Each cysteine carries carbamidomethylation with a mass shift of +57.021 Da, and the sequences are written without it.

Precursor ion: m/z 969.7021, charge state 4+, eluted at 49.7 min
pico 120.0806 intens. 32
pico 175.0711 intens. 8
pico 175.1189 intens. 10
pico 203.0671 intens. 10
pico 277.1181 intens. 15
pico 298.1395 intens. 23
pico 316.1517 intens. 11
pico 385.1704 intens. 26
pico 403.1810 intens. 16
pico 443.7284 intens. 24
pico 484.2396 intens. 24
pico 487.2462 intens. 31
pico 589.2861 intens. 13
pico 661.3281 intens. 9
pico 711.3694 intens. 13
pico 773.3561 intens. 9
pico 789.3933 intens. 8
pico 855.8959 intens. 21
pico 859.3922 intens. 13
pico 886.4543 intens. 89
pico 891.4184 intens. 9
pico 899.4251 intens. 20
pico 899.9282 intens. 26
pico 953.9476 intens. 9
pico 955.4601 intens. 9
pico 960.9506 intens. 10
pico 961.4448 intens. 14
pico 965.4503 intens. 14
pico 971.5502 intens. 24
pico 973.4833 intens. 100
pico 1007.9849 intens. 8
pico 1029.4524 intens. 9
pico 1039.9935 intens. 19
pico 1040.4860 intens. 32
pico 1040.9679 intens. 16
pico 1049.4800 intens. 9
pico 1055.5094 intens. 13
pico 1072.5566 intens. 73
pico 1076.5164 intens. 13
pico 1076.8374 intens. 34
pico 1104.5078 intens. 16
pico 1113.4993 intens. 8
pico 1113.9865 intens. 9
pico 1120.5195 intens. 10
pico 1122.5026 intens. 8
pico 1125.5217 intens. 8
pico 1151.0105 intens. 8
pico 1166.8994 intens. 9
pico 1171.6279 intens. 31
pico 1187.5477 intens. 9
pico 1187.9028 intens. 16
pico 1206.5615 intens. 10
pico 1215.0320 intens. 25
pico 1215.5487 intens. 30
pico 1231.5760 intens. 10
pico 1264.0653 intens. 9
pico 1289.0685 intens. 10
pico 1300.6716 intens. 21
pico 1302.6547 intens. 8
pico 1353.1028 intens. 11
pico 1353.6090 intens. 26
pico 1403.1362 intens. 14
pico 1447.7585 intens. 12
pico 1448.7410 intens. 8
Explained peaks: y1 at 175.1189 | y4 at 589.2861 | y6 at 789.3933 | y7 at 886.4543 | y7++ at 443.7284 | y8 at 973.4833 | y8++ at 487.2462 | y9 at 1072.5566 | y10 at 1171.6279 | y11 at 1300.6716 | y12 at 1447.7585 | y18++ at 1039.9935 | y19++ at 1104.5078 | y28+++ at 1076.5164 | y29+++ at 1125.5217 | y31+++ at 1187.5477 | b2 at 203.0671 | b3 at 316.1517 | b4 at 403.1810 | b12++ at 661.3281 | b16++ at 899.4251 | b20++ at 1122.5026 | b21++ at 1151.0105 | b22++ at 1215.0320 | b23+++ at 859.3922 | b24++ at 1353.1028 | y8-H2O at 955.4601 | y9-NH3 at 1055.5094 | y18-CH4SO++ at 1007.9849 | b3-H2O at 298.1395 | b4-H2O at 385.1704 | b5-H2O at 484.2396 | b20-H2O++ at 1113.4993 | a2 at 175.0711 | p-NH3++++ at 965.4503 | FE internal at 277.1181 | F immonium at 120.0806 | b16++ 13C at 899.9282 | y18++ 13C at 1040.4860 | b24++ 13C at 1353.6090
Candidates, best first:
* DSISVFPHISHTVTM(+15.99)EPDSM(+15.99)GQFEVVSPTVNHYR (prob. 99%)
PTMs: oxidation on M15 and oxidation on M20; Formula: C169H255N45O56S2; Theoretical neutral mass: 3874.7931 Da; Error: -3.6 ppm; Share of listed intensity explained: 73%; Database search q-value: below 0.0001

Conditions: Species sampled: Scophthalmus maximus. Turbot were injected intraperitoneally with PBS, live Edwardsiella piscicida EIB202, or inactivated EIB202 to test how immune stimulation changes the liver lipid droplet proteome. Liver lipid droplets were isolated 48 hours after injection and analysed by label-free quantitative proteomics. Conditions of this sample: material: liver lipid droplets; time: 48 hours post-injection; treatment: PBS injection (control). Enzyme used for proteolysis: trypsin. Measured on Q Exactive HF (HCD).